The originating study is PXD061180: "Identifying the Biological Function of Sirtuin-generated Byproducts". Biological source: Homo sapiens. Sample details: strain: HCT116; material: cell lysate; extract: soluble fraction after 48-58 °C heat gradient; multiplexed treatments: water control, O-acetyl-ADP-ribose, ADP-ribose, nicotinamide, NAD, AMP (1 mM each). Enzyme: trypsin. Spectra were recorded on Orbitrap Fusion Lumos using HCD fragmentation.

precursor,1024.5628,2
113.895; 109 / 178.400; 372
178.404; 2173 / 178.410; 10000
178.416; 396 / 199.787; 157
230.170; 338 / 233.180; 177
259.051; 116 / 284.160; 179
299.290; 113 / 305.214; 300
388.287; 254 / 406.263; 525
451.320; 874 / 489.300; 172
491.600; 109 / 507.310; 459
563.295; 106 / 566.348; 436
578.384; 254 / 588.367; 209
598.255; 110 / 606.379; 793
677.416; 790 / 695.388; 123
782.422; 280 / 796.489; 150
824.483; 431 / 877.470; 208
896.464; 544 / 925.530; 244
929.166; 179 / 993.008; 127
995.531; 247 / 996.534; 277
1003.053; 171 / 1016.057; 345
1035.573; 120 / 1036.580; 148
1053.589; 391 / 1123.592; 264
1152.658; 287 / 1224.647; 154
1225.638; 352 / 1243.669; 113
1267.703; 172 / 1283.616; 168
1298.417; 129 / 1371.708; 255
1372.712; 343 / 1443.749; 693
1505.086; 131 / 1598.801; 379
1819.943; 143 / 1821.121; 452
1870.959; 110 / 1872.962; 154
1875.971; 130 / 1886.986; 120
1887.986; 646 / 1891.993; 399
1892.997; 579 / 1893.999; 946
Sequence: (tmtpro)-TTVAFTQVNSEDK(tmtpro) (prob. 0.99)
Modifications: a TMTpro tag on the N-terminus and a TMTpro tag on K13
Formula: C77[13C]14H148N18[15N]4O30
Calculated mass: 2047.1083 Da
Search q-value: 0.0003
Protein's organism: Homo sapiens
Neutral mass: 2047.111 Da
Peptide ends: one end was not made by the enzyme
Peaks accounted for:
m/z 305.214: tag ion
m/z 406.263: b1
m/z 451.320: y1
m/z 489.300: b2-H2O
m/z 507.310: b2
m/z 566.348: y2
m/z 578.384: a3
m/z 588.367: b3-H2O
m/z 606.379: b3
m/z 677.416: b4
m/z 695.388: y3
m/z 782.422: y4
m/z 796.489: a5
m/z 824.483: b5
m/z 896.464: y5
m/z 925.530: b6
m/z 995.531: y6
m/z 996.534: y6 M+1
m/z 1016.057: parent-NH3++
m/z 1035.573: b7-H2O
m/z 1036.580: b7-H2O M+1
m/z 1053.589: b7
m/z 1123.592: y7
m/z 1152.658: b8
m/z 1224.647: y8
m/z 1371.708: y9
m/z 1372.712: y9 M+1